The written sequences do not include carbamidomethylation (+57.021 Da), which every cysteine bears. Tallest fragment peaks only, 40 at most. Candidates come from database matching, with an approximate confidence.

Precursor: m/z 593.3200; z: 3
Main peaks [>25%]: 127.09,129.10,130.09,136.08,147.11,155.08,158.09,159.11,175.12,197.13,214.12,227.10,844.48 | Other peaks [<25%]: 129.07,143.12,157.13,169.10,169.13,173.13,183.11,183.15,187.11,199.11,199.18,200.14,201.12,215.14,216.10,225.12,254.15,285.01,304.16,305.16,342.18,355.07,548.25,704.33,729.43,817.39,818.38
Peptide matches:
1. QLDHAVGNVPELSSAIK	weak, 60%
Measured neutral mass: 1776.938 Da
Interpreted peaks: 129.10 -> y1-H2O+; 130.09 -> y1-NH3+; 147.11 -> y1+; 201.12 -> y4-NH3++; 225.12 -> b2-NH3+; 342.18 -> int AVGN; 548.25 -> b5-NH3+; 704.33 -> b7-NH3+; 729.43 -> y7-H2O+; 817.39 -> b8-H2O+; 818.38 -> b8-NH3+; 844.48 -> y8+

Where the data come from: Protein digestion was performed with trypsin. Precursors were fragmented using HCD.